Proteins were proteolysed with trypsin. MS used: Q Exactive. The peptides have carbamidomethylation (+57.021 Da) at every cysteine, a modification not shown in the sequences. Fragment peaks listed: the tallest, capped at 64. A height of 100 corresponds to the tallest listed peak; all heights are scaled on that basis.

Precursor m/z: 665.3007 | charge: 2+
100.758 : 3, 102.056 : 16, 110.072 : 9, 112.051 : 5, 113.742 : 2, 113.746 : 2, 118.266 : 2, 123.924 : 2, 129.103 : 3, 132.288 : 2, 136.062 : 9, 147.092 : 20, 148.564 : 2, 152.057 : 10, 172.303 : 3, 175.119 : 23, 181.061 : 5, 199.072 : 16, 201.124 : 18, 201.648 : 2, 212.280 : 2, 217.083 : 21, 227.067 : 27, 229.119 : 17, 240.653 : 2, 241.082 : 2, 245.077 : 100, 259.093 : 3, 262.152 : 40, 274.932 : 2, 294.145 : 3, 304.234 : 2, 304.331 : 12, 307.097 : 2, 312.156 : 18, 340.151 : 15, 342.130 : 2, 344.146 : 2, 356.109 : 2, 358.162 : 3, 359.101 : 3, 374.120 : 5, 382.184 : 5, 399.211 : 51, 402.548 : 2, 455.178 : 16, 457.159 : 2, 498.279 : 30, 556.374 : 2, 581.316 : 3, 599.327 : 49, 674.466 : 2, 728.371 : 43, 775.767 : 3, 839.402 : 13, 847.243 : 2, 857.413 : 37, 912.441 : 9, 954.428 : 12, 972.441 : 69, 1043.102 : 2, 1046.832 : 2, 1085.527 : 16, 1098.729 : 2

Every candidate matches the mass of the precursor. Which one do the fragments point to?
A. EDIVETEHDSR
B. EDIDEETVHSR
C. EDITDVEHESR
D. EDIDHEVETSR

Best fit: B

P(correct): 99%
Labelled peaks:
245.08: b2
972.44: y8
399.21: y3
599.33: y5
728.37: y6
262.15: y2
857.41: y7
498.28: y4
227.07: b2-H2O
175.12: y1
217.08: a2
201.12: int TV
229.12: int DI
1085.53: y9
455.18: b4-H2O
102.06: a1
340.15: b3-H2O
839.40: y7-H2O
954.43: y8-H2O
110.07: imm. H
382.18: y3-NH3
374.12: int DEE
581.32: y5-H2O
358.16: b3
259.09: int EE
356.11: int DEE-H2O
344.15: int DID
241.08: int EE-H2O